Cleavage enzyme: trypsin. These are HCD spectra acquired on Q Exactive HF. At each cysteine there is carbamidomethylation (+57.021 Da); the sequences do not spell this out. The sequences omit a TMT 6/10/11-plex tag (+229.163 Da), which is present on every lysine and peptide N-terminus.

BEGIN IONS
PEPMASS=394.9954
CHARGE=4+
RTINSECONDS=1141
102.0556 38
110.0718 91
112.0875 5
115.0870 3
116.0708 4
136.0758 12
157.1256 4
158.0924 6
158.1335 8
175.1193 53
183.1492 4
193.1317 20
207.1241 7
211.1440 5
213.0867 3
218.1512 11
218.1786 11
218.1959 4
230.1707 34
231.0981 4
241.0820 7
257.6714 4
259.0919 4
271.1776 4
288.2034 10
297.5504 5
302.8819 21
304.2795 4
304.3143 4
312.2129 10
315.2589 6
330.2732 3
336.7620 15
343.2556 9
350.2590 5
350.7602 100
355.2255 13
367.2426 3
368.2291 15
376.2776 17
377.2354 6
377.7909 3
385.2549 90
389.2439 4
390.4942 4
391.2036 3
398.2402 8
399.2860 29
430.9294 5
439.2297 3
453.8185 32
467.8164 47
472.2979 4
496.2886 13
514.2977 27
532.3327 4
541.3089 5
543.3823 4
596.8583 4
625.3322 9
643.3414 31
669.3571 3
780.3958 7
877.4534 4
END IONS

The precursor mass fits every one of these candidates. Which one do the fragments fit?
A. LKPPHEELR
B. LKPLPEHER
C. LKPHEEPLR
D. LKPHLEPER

Option C: LKPHEEPLR.

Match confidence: 0.99
Annotated peaks:
ion	m/z
b(2)^2	350.76
imm H	110.07
y(3)	385.25
y(1)	175.12
b(4)^2	467.82
imm E	102.06
tag ion	230.17
y(5)	643.34
b(3)^2	399.29
y(4)	514.30
y(3)^2	193.13
y(3)-NH3	368.23
y(4)-H2O	496.29
b(5)^3	355.23
y(2)	288.20
b(4)^3	312.21
y(5)-H2O	625.33
b(1)	343.26
b(6)^3	398.24
y(6)	780.40
internal EE-H2O	241.08
y(1)-NH3	158.09
a(1)	315.26
imm R-NH3	112.09
internal PL	211.14
y(2)-NH3	271.18
internal PL-CO	183.15
b(6)^2	596.86
internal EE-CO	231.10
b(5)^2	532.33
prec-H2O^4	390.49
internal EE	259.09
y(7)	877.45
y(7)^2	439.23
y(3)-H2O	367.24